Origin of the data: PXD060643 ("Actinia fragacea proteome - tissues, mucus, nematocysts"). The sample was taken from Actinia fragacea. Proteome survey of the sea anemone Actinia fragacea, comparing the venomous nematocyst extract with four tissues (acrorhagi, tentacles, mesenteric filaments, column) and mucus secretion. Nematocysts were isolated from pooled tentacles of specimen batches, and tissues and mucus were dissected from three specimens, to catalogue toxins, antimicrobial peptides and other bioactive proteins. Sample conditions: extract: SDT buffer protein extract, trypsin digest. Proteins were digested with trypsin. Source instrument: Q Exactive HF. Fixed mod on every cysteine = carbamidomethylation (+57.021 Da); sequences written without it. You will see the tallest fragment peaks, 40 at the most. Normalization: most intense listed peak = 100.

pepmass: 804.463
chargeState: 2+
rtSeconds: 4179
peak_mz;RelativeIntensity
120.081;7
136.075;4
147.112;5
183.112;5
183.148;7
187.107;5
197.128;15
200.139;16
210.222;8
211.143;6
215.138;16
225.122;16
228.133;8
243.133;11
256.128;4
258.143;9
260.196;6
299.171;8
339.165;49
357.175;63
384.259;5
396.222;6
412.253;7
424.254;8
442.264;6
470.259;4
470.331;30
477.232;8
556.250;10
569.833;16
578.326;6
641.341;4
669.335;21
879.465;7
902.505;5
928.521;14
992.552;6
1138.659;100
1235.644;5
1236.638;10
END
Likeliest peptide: EINIPLGQCIPIIK
Match probability: 99%
Formula: C73H126N18O20S
Theoretical neutral mass: 1606.9116 Da
Backbone bonds with an ion: 8 of 13
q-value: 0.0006
Order not fixed by the main ion series: E1-I2, P5-L6, G7-I10
Fragment ions:
- 147.112: y1
- 183.148: internal IP-CO
- 200.139: internal IN-CO
- 211.143: internal IP
- 215.138: a2
- 225.122: b2-H2O
- 228.133: internal IN
- 243.133: b2
- 260.196: y2
- 299.171: internal LGQ
- 339.165: b3-H2O
- 357.175: b3
- 396.222: internal PLGQ
- 442.264: a4
- 470.259: b4
- 470.331: y4
- 556.250: internal PLGQC
- 569.833: y10^2
- 669.335: internal PLGQCI
- 928.521: y8
- 1138.659: y10
- 1235.644: b11